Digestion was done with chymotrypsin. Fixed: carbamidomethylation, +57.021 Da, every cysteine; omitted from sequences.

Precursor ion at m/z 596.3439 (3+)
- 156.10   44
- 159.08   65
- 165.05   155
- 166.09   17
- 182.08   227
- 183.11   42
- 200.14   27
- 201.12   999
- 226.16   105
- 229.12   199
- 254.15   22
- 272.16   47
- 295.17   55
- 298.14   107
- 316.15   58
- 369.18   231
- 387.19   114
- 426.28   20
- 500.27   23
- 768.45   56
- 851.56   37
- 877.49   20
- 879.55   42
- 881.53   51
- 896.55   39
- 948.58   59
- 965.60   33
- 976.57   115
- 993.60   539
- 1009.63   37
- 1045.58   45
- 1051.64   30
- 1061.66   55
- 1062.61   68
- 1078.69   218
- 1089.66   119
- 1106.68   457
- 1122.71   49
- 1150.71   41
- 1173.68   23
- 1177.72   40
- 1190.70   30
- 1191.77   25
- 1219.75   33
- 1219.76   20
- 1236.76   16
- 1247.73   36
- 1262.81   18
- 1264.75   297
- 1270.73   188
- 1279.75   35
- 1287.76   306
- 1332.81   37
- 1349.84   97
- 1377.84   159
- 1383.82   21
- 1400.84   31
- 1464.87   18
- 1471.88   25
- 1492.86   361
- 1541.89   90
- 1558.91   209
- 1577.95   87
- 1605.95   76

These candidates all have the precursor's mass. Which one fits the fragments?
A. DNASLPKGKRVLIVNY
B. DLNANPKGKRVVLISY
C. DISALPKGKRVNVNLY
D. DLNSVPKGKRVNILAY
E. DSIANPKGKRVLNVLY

The peptide is DISALPKGKRVNVNLY (C).

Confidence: confident, 99%
Fragment matches:
m/z 201.12: a2+
m/z 1492.86: b14+
m/z 1287.76: y11+
m/z 369.18: b4-H2O+
m/z 182.08: y1+
m/z 1558.91: y14+
m/z 229.12: b2+
m/z 1270.73: y11-NH3+
m/z 387.19: b4+
m/z 298.14: b3-H2O+
m/z 226.16: PK internal
m/z 1541.89: y14-NH3+
m/z 1577.95: a15+
m/z 1605.95: b15+
m/z 1062.61: y9+
m/z 159.08: SA internal
m/z 316.15: b3+
m/z 295.17: y2+
m/z 272.16: ISA internal
m/z 1045.58: y9-NH3+
m/z 1279.75: b12+
m/z 1400.84: y12+
m/z 1190.70: y10+
m/z 1471.88: y13+
m/z 500.27: b5+
m/z 1173.68: y10-NH3+
m/z 254.15: ISA-H2O internal
m/z 1383.82: y12-NH3+
m/z 877.49: y7+
m/z 1464.87: a14+